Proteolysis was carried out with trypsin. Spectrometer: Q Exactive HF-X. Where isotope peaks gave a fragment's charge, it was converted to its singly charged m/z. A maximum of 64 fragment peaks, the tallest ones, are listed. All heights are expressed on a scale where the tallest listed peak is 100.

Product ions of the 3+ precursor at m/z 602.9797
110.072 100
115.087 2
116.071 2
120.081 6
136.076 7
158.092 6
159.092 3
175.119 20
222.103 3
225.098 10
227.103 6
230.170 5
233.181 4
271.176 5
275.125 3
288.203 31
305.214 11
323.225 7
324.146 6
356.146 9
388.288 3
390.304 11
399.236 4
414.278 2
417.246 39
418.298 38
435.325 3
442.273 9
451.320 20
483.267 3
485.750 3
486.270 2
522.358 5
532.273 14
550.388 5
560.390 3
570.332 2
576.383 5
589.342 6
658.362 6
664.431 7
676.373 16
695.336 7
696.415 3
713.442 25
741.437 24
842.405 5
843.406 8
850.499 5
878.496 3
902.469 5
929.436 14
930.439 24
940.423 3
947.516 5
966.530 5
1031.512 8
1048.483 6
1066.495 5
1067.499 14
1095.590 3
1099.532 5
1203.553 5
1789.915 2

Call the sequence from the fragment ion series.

The precursor ion at m/z 602.9797 carries charge 3+, so its neutral mass is 1805.917 Da.

y ions read from the C-terminal end; the starting point is water plus a proton (19.018):
y1 175.119: +156.101 = R
y2 288.203: +113.084 = L/I
y3 417.246: +129.043 = E
y4 532.273: +115.027 = perhaps D
y5 695.336: +163.063 = Y
y6 842.405: +147.069 = F
y7 929.436: +87.031 = S
y8 1066.495: +137.059 = H
y9 1203.553: +137.058 = H
Last y -> MH+ (whole peptide): 603.37 = maybe L/I + W, after taking off the terminal +304.21; order not shown

Reading the b ions from the N-terminus, with a proton (1.007) as the start:
b1 418.298: +417.291 = L/I with the terminal +304.21
b3 741.437: +323.139 = maybe H + W; order not shown
b4 878.496: +137.059 = H

Given the precursor mass, the b ion at 418.298 and the y ion at 1203.553 break bonds that are 186.08 apart: W

Combined: (tmtpro)-LWHHSFY{115.027}ELR. These steps give only the mass of each gap. L is written for L/I.

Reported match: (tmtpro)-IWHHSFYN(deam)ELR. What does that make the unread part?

115.027 Da is N(deam), whose residues add up to 115.027.
The whole peptide comes to 1805.917 Da, against 1805.917 measured.

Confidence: 0.99
Peak annotations: y(1) +R at 175.119 | y(2) +L at 288.203 | y(3) +E at 417.246 | y(4) +N(deam) at 532.273 | y(5) +Y at 695.336 | y(6) +F at 842.405 | y(7) +S at 929.436 | y(8) +H at 1066.495 | y(9) +H at 1203.553 | b(1) +(tmtpro)-I at 418.298 | b(3) +WH at 741.437 | b(4) +H at 878.496 | b(5)^2 +S at 483.267 | y(1)-NH3 at 158.092 | y(2)-NH3 at 271.176 | y(3)-H2O at 399.236 | y(8)-H2O at 1048.483 | b(5)-H2O at 947.516 | a(1) at 390.304 | a(2) at 576.383 | a(3) at 713.442 | a(4) at 850.499 | HS internal at 225.098 | HH internal at 275.125 | WH internal at 324.146 | imm. H at 110.072 | imm. F at 120.081 | imm. Y at 136.076 | imm. W at 159.092 | cleaved tag at 305.214